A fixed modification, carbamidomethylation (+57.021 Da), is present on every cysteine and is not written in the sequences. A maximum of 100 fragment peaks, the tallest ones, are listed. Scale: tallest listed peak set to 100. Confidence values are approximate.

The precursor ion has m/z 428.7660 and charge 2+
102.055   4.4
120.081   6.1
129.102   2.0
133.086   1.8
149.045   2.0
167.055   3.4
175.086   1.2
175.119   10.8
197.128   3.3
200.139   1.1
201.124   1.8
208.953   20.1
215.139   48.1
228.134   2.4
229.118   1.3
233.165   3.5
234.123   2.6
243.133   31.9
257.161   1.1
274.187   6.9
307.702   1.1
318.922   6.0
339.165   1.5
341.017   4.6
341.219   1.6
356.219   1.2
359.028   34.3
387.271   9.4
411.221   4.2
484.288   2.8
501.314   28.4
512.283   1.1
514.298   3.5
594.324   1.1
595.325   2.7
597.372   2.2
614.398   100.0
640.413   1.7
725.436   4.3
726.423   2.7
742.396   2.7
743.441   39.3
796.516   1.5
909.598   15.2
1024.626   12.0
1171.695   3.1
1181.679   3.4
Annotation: 102.055 is imm(E) | 175.119 is y1 | 200.139 is internal-LN-CO | 215.139 is a2 | 228.134 is internal-LN | 243.133 is b2 | 257.161 is y2-NH3 | 274.187 is y2 | 307.702 is y5²⁺ | 341.219 is internal-LNL | 356.219 is b3 | 387.271 is y3 | 484.288 is y4-NH3 | 501.314 is y4 | 597.372 is y5-NH3 | 614.398 is y5 | 725.436 is y6-H2O | 743.441 is y6
Proposed sequence: LELNLVR, probability 99%
PTMs: none
Molecular formula: C38H69N11O11
Calculated monoisotopic mass: 855.5178 Da
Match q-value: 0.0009
Protein match: Vesicle transport protein USE1 (USE1, Q9NZ43)
Residues: 6-12
Measured neutral mass: 855.517 Da
Stretches of unproven order: none

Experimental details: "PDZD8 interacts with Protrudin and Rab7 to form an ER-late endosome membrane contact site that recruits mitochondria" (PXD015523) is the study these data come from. The sample is from Homo sapiens. Sample details: strain: HCT116; material: cells; treatment: DSP crosslinking; extract: immunoprecipitation, on-bead tryptic digest. Digestion: trypsin. Acquired on Q Exactive Plus. Fragment m/z values are singly charged equivalents where a charge could be assigned, and as recorded otherwise.